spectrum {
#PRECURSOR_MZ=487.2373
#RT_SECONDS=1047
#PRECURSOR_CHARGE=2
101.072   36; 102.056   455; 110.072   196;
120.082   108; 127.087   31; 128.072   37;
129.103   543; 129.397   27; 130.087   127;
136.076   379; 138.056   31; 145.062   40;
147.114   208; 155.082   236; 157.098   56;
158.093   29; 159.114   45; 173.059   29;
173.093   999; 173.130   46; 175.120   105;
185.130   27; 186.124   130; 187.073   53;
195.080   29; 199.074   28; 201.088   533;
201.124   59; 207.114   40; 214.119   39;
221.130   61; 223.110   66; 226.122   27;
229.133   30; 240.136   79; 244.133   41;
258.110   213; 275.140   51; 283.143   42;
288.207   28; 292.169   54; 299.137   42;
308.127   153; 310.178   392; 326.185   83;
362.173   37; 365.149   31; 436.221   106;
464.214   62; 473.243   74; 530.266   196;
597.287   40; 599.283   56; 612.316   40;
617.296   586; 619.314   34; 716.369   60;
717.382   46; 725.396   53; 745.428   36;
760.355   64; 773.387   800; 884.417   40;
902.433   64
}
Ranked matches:
  AEGVSGYYK (99%)
Mods: none | Precursor mass error: +4.9 ppm | Matched intensity: 72% | Cleavages seen: 8 of 8 | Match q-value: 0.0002 | Organism: Saccharomyces cerevisiae | Order taken from the database: none
Fragment assignments:
102.06  immonium E
129.10  y1-18
130.09  y1-17
136.08  immonium Y
145.06  int SG
147.11  y1
157.10  int GV
173.09  a2
187.07  int EG
201.09  b2
226.12  int GVS-18
244.13  int GVS
258.11  b3
292.17  y2-18
308.13  int SGY
310.18  y2
473.24  y3
530.27  y4
599.28  y5-18
617.30  y5
716.37  y6
773.39  y7
884.42  y8-18
902.43  y8

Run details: Taxonomy: Saccharomyces cerevisiae. Experimental condition: material: mitochondria; genotype: fmp40 deletion; method: Orbitrap Exploris 480, DDA positive mode. Proteins were subjected to digestion with trypsin. Note that fragmentation was by HCD.